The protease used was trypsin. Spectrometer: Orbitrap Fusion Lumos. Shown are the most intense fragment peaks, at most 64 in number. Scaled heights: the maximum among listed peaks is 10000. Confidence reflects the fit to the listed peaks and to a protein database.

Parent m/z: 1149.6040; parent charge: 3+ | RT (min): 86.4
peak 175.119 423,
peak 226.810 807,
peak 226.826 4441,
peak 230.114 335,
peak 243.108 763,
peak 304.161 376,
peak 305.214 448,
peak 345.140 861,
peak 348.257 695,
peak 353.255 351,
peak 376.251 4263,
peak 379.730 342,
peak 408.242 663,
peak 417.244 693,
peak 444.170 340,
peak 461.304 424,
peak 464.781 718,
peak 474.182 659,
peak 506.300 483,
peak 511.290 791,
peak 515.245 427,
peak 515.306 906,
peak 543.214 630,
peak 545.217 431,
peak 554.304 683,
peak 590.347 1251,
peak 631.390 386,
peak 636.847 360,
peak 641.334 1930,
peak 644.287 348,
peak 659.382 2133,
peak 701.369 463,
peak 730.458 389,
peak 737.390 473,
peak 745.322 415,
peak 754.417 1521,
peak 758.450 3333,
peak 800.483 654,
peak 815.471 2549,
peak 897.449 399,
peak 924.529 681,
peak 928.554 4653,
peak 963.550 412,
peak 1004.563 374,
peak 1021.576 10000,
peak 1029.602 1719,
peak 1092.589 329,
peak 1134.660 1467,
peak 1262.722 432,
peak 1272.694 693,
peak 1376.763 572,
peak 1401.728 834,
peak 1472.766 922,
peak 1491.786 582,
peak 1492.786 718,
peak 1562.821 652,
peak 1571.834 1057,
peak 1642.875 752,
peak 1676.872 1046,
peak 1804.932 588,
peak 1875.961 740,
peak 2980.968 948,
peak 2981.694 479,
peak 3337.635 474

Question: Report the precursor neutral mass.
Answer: 3445.790 Da = 3 × (m/z − 1.00728).

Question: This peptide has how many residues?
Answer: The peptide is 29 residues long.

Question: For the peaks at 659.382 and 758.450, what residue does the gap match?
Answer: gap=99.068; residue=valine (V); residue mass=99.068

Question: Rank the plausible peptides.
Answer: (+304.21)-APWVGITQDEAVAQNADNQLPGIISHIER, 99%

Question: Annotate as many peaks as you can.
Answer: 175.12 y1 | 230.11 int(TQ) | 243.11 int(QN) | 304.16 y2 | 305.21 whole tag | 345.14 int(TQD) | 348.26 a1 | 376.25 b1 | 417.24 y3 | 444.17 int(QDEA) | 474.18 int(TQDE) | 511.29 y9++ | 554.30 y4 | 631.39 a3 | 641.33 y5 | 659.38 b3 | 730.46 a4 | 737.39 y6-NH3 | 754.42 y6 | 758.45 b4 | 815.47 b5 | 924.53 y8 | 928.55 b6 | 1021.58 y9 | 1029.60 b7 | 1134.66 y10 | 1262.72 y11 | 1272.69 b9 | 1376.76 y12 | 1401.73 b10 | 1472.77 b11 | 1491.79 y13 | 1492.79 y13 M+1 | 1562.82 y14 | 1571.83 b12 | 1642.88 b13 | 1676.87 y15 | 1804.93 y16 | 1875.96 y17